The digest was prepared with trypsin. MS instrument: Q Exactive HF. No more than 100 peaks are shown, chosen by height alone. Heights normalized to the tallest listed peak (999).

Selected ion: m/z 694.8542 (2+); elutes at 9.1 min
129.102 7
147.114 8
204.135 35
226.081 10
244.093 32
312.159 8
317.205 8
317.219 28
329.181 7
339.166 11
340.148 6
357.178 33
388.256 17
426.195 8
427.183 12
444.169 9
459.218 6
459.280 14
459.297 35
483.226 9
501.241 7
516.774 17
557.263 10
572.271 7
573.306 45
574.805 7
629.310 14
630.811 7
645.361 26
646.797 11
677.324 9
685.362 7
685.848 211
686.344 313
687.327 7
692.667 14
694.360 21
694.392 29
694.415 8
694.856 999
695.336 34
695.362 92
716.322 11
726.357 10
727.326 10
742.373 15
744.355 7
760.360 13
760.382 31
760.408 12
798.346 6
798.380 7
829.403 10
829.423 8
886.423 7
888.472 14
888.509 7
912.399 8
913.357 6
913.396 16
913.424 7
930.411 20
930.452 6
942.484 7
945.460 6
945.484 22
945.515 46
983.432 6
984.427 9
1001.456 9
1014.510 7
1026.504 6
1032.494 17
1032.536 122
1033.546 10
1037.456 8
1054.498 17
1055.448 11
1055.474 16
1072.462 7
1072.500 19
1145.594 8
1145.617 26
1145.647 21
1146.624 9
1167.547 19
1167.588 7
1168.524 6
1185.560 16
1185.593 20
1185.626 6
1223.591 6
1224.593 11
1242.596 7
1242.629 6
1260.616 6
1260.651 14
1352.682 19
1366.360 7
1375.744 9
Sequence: QDISGKDADAALGK (0.99)
Calculated mass: 1387.6943 Da
Precursor error: -0.3 ppm
Matched intensity: 83%
Precursor neutral mass: 1387.694 Da
Residues the ladder does not order: A8-D9
Marked peaks:
- y1, 147.11
- y2, 204.14
- y3, 317.22
- y4, 388.26
- y5, 459.30
- y7, 645.36
- y8, 760.38
- y9, 888.47
- y10, 945.52
- y11, 1032.54
- y11^2, 516.77
- y12, 1145.62
- y12^2, 573.31
- y13, 1260.65
- b2, 244.09
- b3, 357.18
- b5, 501.24
- b7, 744.36
- b9, 930.41
- b10, 1001.46
- b11, 1072.50
- b12, 1185.56
- b13, 1242.60
- y1-H2O, 129.10
- y8-H2O, 742.37
- y11-H2O, 1014.51
- y13-H2O, 1242.63
- b2-H2O, 226.08
- b3-H2O, 339.17
- b3-NH3, 340.15
- b4-H2O, 426.20
- b4-NH3, 427.18
- b5-H2O, 483.23
- b7-H2O, 726.36
- b7-NH3, 727.33
- b8-NH3, 798.38
- b9-H2O, 912.40
- b9-NH3, 913.40
- b10-H2O, 983.43
- b10-NH3, 984.43
- b11-H2O, 1054.50
- b11-NH3, 1055.47
- b12-H2O, 1167.55
- b13-H2O, 1224.59
- a3, 329.18
- precursor-H2O^2, 685.85
- precursor-NH3^2, 686.34
- precursor^2, 694.86
- precursor^2 iso1, 695.36
- y11 iso1, 1033.55
- y12 iso1, 1146.62